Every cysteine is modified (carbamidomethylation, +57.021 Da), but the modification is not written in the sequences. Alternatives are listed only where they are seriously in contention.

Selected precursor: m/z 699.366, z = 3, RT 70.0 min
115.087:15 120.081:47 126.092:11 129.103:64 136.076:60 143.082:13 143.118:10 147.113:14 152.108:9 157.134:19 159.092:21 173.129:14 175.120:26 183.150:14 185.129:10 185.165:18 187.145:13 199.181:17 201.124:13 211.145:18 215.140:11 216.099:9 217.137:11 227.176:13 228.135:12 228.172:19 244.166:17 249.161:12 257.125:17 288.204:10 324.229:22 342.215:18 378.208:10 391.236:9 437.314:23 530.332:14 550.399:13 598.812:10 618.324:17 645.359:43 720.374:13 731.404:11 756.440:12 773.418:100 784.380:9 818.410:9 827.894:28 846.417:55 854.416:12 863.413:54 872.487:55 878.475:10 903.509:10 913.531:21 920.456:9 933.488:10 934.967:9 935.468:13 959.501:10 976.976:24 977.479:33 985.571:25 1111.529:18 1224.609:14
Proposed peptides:
* VKYPYNMSQLVQDELLR, 99%
Modifications: none
Molecular formula: C94H150N24O28S
Calculated mass: 2095.0772 Da
Bond coverage: 9 of 16
Observed mass: 2095.076 Da
Order taken from the database: V1-K2, P4-Q9, E14-L15
Fragment assignments:
175.120	y1+ +R
288.204	y2+ +L
530.332	y4+ +EL
645.359	y5+ +D
773.418	y6+ +Q
872.487	y7+ +V
985.571	y8+ +L
934.967	y15++
228.172	b2+ +VK
391.236	b3+ +Y
1111.529	b9+
1224.609	b10+ +L
378.208	y6-H2O++
211.145	b2-NH3+
136.076	imm. Y
935.468	y15++ isotope
Likely interfering peptide: LPLLIPMSEVAGR, 2+, precursor 698.40. Ions: b3+ 324.229, b4+ 437.314, b5+ 550.399, y6+ 618.324, y8+ 846.417, y9+ 959.501

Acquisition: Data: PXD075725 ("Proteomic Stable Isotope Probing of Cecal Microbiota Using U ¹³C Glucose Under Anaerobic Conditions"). Proteins extracted from anaerobic cultures, FASP trypsin digestion (30 kDa filters), desalted; 1 µg peptides on XSelect CSH C18 nanoLC, 90 min gradient, Orbitrap Fusion DDA, HCD MS2 at 30,000 resolution, 5 m/z isolation window. Digest: trypsin. Instrument: Orbitrap Fusion Lumos (fragmentation by HCD).